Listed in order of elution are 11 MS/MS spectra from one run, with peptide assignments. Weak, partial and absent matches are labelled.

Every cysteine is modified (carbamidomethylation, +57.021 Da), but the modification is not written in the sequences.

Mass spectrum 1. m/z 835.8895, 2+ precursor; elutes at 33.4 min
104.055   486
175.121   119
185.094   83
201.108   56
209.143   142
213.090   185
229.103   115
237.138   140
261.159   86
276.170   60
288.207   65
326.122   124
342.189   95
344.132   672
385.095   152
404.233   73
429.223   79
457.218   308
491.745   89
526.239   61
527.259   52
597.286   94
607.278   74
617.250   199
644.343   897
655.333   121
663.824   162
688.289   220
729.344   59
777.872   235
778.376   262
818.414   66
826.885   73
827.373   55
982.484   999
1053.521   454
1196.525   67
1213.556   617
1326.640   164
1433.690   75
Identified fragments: y1 175.121 | y2 276.170 | y3 404.233 | y5 655.333 | y8 982.484 | y8++ 491.745 | y9 1053.521 | y10 1213.556 | y10++ 607.278 | y11 1326.640 | y11++ 663.824 | y12++ 729.344 | y13++ 777.872 | b2 213.090 | b3 344.132 | b4 457.218 | b5 617.250 | b6 688.289 | y10-NH3 1196.525 | b3-H2O 326.122 | a2 185.094 | a4 429.223 | internal PM-CO 201.108 | internal PM 229.103 | internal PML 342.189 | imm(M) 104.055 | y13++ isotope 778.376
Candidate: DPMLCAPTENHQTR via the M+1 peak - 99%
Theoretical neutral mass: 1668.7348 Da
Matched intensity: 76%
Species: Carnobacterium divergens
Neutral mass: 1669.764 Da (M+1 peak)

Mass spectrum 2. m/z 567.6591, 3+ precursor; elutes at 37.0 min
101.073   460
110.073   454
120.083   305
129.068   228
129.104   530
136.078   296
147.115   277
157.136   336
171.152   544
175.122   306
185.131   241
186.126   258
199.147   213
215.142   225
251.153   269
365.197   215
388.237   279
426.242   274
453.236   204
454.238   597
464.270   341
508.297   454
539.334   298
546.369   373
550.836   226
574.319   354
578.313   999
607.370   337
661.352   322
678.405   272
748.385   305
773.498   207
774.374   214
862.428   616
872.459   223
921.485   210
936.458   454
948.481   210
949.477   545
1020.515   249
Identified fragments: y1 147.115 | y5 546.369 | y7 773.498 | y10++ 550.836 | y11++ 607.370 | b2 129.068 | y1-H2O 129.104 | a2 101.073
Candidate: AGTQEIAQQNLASLKK via the M+1 peak - 90%
Theoretical neutral mass: 1698.9264 Da
Matched intensity: 19%
Neutral mass: 1699.955 Da (M+1 peak)

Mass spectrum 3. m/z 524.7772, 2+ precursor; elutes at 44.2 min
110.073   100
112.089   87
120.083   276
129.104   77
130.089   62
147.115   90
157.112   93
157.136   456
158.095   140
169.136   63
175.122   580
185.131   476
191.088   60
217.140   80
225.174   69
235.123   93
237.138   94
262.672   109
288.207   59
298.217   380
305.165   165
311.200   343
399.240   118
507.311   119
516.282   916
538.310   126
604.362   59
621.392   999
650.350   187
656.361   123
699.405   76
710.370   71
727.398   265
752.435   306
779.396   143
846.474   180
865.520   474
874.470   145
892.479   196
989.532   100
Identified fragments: y1 147.115 | y4 538.310 | y1-NH3 130.089 | imm(H) 110.073 | imm(F) 120.083
Candidate: DSGLHPFFK via the M+1 peak - 30%; alternatively something unlisted - 70%
Neutral mass: 1047.540 Da (M+1 peak)

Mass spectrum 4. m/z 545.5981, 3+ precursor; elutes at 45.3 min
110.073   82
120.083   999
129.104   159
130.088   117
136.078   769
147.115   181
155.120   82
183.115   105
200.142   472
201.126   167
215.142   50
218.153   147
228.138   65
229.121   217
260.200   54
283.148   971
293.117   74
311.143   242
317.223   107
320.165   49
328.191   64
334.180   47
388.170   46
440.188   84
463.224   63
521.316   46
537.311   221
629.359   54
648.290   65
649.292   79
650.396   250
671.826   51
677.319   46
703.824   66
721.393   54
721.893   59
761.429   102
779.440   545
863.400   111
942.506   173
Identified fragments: y1 147.115 | y2 260.200 | y4 521.316 | y11++ 703.824 | b2 228.138 | y1-H2O 129.104 | y1-NH3 130.088 | y11-CH4SO++ 671.826 | a2 200.142 | imm(H) 110.073 | imm(F) 120.083
Candidate: NIM[+15.9949]EDEDHLNFLK via the M+1 peak - 75%; alternatively something unlisted - 25%
Neutral mass: 1633.772 Da (M+1 peak)

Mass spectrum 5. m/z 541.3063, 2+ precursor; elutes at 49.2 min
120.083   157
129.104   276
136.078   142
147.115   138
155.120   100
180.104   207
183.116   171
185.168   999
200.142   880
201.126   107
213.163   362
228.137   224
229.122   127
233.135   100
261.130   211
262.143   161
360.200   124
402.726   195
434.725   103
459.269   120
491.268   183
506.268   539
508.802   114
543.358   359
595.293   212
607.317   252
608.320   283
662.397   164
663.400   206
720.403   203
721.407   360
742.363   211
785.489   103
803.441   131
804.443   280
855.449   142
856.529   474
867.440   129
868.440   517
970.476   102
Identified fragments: y1 147.115 | y2 262.143 | y4 506.268 | y5 607.317 | y6 720.403 | y7 867.440 | b2 213.163 | b3 360.200 | y1-H2O 129.104 | y7-CH4SO 803.441 | a2 185.168 | internal ITPF 459.269 | imm(F) 120.083 | y5 isotope 608.320 | y6 isotope 721.407 | y7-CH4SO isotope 804.443 | y7 isotope 868.440
Candidate: VLM[+15.9949]ITPFDK via the M+2 peak - 99%
Theoretical neutral mass: 1078.5733 Da
Matched intensity: 51%
Species: Carnobacterium divergens
Neutral mass: 1080.598 Da (M+2 peak)

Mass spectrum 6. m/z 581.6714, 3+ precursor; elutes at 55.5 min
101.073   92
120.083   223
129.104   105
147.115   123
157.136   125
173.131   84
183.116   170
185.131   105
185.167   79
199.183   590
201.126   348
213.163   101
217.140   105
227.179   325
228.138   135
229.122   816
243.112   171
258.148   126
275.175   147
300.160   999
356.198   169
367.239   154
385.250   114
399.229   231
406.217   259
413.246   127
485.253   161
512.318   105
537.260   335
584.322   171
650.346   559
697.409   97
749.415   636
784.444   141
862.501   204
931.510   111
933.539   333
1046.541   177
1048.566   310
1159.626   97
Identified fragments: y1 147.115 | y4 485.253 | y5 584.322 | y6 697.409 | y7 784.444 | y8 931.510 | y9 1046.541 | y10 1159.626 | b2 227.179 | y1-H2O 129.104 | a2 199.183 | internal LNQ 356.198 | imm(Q) 101.073 | imm(F) 120.083
Candidate: ILLNQIDFSLVNHSK via the M+2 peak - 50%; alternatively ILLNQLDFSLVNHSK via the M+2 peak - 50%
Neutral mass: 1741.992 Da (M+2 peak)

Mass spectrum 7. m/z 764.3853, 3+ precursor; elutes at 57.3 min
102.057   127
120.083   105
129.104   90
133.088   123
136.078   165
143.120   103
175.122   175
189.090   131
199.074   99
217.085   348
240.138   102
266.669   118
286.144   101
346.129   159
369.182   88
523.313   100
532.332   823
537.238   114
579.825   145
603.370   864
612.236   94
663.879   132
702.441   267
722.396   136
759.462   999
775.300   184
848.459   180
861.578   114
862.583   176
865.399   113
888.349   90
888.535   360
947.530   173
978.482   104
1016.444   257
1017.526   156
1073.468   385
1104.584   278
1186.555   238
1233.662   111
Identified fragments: y1 175.122 | y4 532.332 | y4++ 266.669 | y5 603.370 | y6 702.441 | y7 759.462 | y10 1104.584 | b2 217.085 | b3 346.129 | b5 612.236 | b6 775.300 | b8 1016.444 | b9 1073.468 | b9++ 537.238 | b10 1186.555 | b2-H2O 199.074 | a2 189.090 | internal EGV 286.144 | imm(E) 102.057 | imm(F) 120.083 | imm(Y) 136.078
Candidate: TDEEHYLQGLSEEGVAPLFR via the M+1 peak - 99%
Theoretical neutral mass: 2289.0913 Da
Matched intensity: 70%
Neutral mass: 2290.134 Da (M+1 peak)

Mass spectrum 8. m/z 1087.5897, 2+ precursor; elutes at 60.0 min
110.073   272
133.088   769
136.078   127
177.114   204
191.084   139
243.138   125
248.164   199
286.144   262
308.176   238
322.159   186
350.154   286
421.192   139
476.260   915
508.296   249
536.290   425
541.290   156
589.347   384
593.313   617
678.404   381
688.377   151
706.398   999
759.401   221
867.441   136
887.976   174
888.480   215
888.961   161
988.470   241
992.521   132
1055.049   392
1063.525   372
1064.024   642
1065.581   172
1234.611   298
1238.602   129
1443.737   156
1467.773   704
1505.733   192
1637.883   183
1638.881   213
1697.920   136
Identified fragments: y2 248.164 | y4 476.260 | y5 589.347 | y7 867.441 | y12 1467.773 | y14 1637.883 | y15++ 887.976 | b3 286.144 | b5 536.290 | b6 593.313 | b7 706.398 | b10 1065.581 | b15 1697.920 | a5 508.296 | a7 678.404 | internal IHG 308.176 | imm(H) 110.073 | imm(Y) 136.078 | y15++ isotope 888.480 | y14 isotope 1638.881
Candidate: GLDIHGLPYVIQYDLPMTK via the M+1 peak - 99%
Theoretical neutral mass: 2172.1289 Da
Matched intensity: 58%
Neutral mass: 2173.165 Da (M+1 peak)

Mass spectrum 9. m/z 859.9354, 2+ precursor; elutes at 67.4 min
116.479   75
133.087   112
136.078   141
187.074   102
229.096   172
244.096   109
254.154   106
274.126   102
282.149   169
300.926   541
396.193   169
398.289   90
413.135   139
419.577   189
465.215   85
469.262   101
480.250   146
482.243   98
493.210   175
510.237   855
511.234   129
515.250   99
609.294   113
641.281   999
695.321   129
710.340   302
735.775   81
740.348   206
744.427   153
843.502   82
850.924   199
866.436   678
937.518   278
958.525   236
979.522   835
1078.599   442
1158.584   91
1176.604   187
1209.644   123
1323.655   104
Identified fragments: y4 480.250 | y5 609.294 | y6 710.340 | y8 866.436 | y9 979.522 | y10 1078.599 | y11 1209.644 | b3 282.149 | b4 396.193 | b5 510.237 | b6 641.281 | b7 740.348 | b5-NH3 493.210 | a3 254.154 | a5 482.243 | p-H2O++ 850.924 | internal EG 187.074 | internal NN 229.096
Candidate: AN[-17.0265]LNNMVIGVTEGFEK - 65%; alternatively something unlisted - 35%
Neutral mass: 1717.856 Da

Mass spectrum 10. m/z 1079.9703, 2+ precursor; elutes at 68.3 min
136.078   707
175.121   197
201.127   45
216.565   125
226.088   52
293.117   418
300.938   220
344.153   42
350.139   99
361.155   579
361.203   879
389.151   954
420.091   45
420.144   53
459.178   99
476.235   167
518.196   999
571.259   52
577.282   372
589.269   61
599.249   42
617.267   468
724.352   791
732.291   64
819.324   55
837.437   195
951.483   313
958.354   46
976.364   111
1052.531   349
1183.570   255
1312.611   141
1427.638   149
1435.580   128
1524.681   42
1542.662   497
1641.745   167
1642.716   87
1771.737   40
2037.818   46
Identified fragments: y1 175.121 | y2 361.203 | y3 476.235 | y4 577.282 | y5 724.352 | y6 837.437 | y7 951.483 | y8 1052.531 | y9 1183.570 | y10 1312.611 | y11 1427.638 | y12 1542.662 | y13 1641.745 | b3 226.088 | b4 389.151 | b5 518.196 | b6 617.267 | b7 732.291 | b9 976.364 | b13 1435.580 | y12-H2O 1524.681 | b6-H2O 599.249 | b9-H2O 958.354 | a4 361.155 | a6 589.269 | internal YE 293.117 | internal EVD 344.153 | internal GYE 350.139 | internal EVDD 459.178 | imm(Y) 136.078
Candidate: AN[-17.0265]GYEVDDEMTNIFTDWR - 70%; alternatively something unlisted - 30%
Neutral mass: 2157.926 Da

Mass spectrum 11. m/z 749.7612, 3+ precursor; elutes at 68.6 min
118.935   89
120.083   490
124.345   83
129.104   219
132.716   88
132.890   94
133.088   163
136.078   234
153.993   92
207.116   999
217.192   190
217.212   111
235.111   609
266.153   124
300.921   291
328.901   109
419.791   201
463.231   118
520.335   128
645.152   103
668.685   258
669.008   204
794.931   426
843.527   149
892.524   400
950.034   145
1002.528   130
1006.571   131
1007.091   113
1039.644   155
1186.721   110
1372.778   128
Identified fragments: y7 843.527 | y9 1039.644 | y9++ 520.335 | y10 1186.721 | y12 1372.778 | y16++ 892.524 | y17++ 950.034 | y18++ 1006.571 | b2 235.111 | b4 463.231 | y1-H2O 129.104 | a2 207.116 | imm(F) 120.083
Candidate: SFLDPSVKGEFPVELVELLK via the M+1 peak - 90%
Theoretical neutral mass: 2245.2246 Da
Matched intensity: 55%
Neutral mass: 2246.262 Da (M+1 peak)

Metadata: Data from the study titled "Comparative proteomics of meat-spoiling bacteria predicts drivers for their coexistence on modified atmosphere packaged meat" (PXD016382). The sample: material: bacterial cells; medium: meat simulation medium; time: exponential growth phase. Proteolysis: trypsin. MS/MS on Q Exactive HF-X, fragmentation by HCD.